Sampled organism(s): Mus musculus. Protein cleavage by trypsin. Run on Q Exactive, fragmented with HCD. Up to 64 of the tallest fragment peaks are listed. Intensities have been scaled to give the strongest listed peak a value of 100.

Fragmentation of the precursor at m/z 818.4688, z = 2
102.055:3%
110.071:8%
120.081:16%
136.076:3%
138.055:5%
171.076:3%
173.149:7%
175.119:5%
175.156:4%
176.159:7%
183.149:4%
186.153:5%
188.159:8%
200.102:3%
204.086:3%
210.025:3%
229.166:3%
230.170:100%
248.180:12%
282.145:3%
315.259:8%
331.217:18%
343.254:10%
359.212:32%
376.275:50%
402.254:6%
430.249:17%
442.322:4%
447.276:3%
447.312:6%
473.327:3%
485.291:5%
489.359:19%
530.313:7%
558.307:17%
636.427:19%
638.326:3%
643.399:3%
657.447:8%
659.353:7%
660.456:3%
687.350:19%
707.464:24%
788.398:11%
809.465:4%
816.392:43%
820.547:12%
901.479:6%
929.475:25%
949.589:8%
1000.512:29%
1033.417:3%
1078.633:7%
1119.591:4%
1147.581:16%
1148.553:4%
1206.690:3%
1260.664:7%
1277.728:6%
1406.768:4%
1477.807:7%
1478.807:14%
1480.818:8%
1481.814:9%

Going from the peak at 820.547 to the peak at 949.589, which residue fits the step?
The interval measures 129.042 and matches glutamate (E), residue mass 129.043.

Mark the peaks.
376.28 y(1)+ +K[+229.1629], 489.36 y(2)+ +L, 636.43 y(3)+ +F, 707.46 y(4)+ +A, 820.55 y(5)+ +I, 949.59 y(6)+ +E, 1078.63 y(7)+ +E, 1206.69 y(8)+ +Q, 1277.73 y(9)+ +A, 359.21 b(1)+ +[+229.1629]-E, 430.25 b(2)+ +A, 558.31 b(3)+ +Q, 687.35 b(4)+ +E, 816.39 b(5)+ +E, 929.48 b(6)+ +I, 1000.51 b(7)+ +A, 1147.58 b(8)+ +F, 1260.66 b(9)+ +L, 331.22 a(1)+, 402.25 a(2)+, 530.31 a(3)+, 659.35 a(4)+, 788.40 a(5)+, 901.48 a(6)+, 1119.59 a(8)+, 809.47 precursor-H2O++, 200.10 int. AQ, 102.06 imm E, 120.08 imm F, 230.17 whole tag

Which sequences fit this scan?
{"[+229.1629]-EAQEEIAFLK[+229.1629]": "99%"}